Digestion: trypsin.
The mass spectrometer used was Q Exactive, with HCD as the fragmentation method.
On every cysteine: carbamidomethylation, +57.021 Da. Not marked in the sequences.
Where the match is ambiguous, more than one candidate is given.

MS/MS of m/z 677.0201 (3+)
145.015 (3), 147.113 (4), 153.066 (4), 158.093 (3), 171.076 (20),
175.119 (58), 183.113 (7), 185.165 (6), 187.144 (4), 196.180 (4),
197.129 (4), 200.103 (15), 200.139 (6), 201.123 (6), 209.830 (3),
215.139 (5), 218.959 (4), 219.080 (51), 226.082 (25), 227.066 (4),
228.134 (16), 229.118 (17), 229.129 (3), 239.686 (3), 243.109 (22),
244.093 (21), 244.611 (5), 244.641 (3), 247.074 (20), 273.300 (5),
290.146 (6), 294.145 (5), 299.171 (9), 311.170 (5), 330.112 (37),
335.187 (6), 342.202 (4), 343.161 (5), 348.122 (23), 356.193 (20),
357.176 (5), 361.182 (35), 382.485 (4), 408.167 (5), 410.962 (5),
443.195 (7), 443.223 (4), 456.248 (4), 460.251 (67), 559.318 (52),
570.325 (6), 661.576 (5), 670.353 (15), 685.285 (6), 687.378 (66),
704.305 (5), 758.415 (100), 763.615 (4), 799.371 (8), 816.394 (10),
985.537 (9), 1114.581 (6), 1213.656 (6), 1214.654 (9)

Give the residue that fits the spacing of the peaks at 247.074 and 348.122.
The residue mass of threonine (T) is 101.048, which matches the gap of 101.048.

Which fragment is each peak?
158.093 y1-NH3+, 175.119 y1+, 187.144 internal-TL-CO, 197.129 internal-TL-H2O, 200.103 internal-AQ, 200.139 internal-LN-CO, 201.123 internal-VE-CO, 215.139 internal-TL, 219.080 a2+, 226.082 internal-EN-H2O, 228.134 internal-LN, 229.118 internal-VE, 243.109 internal-NQ, 244.093 internal-EN, 247.074 b2+, 290.146 y2+, 299.171 internal-NIA, 330.112 b3-H2O+, 335.187 y6-H2O++, 342.202 internal-IVE, 343.161 internal-VEN, 348.122 b3+, 356.193 internal-LNQ, 357.176 internal-ENI, 361.182 y3+, 443.195 b4-H2O+, 443.223 y4-NH3+, 456.248 internal-IVEN, 460.251 y4+, 559.318 y5+, 670.353 y6-NH3+, 687.378 y6+, 758.415 y7+, 799.371 b7-NH3+, 816.394 b7+, 985.537 y9+, 1114.581 y10+, 1213.656 y11+, 1214.654 y11+ M+1

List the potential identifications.
DMTLNQIVENIAQVVADR
Probability correct: 99%

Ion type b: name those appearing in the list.
b2, b3 and b7.